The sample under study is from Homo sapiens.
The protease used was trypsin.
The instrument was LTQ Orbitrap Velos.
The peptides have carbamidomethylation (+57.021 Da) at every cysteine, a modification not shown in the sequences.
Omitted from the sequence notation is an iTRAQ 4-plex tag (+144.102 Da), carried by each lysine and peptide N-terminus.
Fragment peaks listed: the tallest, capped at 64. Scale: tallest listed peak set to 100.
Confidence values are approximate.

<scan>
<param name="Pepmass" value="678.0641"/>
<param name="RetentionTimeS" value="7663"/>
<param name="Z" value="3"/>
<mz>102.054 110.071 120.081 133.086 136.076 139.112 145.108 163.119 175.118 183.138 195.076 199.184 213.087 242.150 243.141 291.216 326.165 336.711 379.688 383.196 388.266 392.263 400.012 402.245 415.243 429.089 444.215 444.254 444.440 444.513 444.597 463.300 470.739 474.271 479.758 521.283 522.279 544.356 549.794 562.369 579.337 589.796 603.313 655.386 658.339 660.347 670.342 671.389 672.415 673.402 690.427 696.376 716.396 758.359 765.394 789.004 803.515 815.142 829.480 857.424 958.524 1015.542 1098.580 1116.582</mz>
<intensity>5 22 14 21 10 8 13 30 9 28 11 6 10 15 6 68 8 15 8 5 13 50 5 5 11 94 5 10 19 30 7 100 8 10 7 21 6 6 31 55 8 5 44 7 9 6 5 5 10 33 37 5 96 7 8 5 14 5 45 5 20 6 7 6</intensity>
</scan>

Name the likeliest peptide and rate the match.
* TVEELLETGLIQVATK, probability 99%

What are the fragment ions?
102.054: imm(E); 145.108: tag ion; 242.150: internal-IQ; 291.216: y1; 336.711: y5-H2O(2+); 392.263: y2; 463.300: y3; 474.271: b3; 544.356: y4-H2O; 562.369: y4; 603.313: b4; 672.415: y5-H2O; 673.402: y5-NH3; 690.427: y5; 716.396: b5; 803.515: y6; 829.480: b6; 958.524: b7; 1098.580: b9-H2O; 1116.582: b9

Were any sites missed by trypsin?
Missed cleavages: none.

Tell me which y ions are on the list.
y1, y2, y3, y4, y5 and y6.